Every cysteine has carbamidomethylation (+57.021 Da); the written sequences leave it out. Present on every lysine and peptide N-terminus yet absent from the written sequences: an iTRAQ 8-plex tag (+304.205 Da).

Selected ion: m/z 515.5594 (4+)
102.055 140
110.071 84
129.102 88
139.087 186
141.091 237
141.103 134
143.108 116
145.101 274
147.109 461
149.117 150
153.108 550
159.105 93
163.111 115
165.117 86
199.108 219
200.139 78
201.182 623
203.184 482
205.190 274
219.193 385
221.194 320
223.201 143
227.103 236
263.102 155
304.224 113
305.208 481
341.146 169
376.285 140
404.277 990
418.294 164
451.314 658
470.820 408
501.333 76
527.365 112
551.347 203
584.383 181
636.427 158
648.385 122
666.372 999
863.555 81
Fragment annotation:
451.314 → y1
470.820 → y3²⁺
527.365 → y4²⁺
584.383 → y5²⁺
404.277 → b1
551.347 → b2
666.372 → b3
376.285 → a1
341.146 → int(PEN)
102.055 → E immonium
305.208 → tag ion
Proposed sequence: VFDPENLGKK [0.99]
Mods: only the fixed ones; Chemical formula: C73[13C]21H155N22[15N]3O25; Calculated mass: 2058.2242 Da; Precursor mass error: -7.6 ppm; Order not fixed by the main ion series: P4-E5, G8-K9

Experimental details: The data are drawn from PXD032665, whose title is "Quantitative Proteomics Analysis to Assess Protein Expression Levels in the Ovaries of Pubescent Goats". The analysed material came from Capra hircus. Experimental condition: strain: Anhui white goat; material: ovary; itraq mix: prepubertal and pubertal ovaries. Proteolytic enzyme: trypsin. The experiment used Q Exactive HF as its mass spectrometer.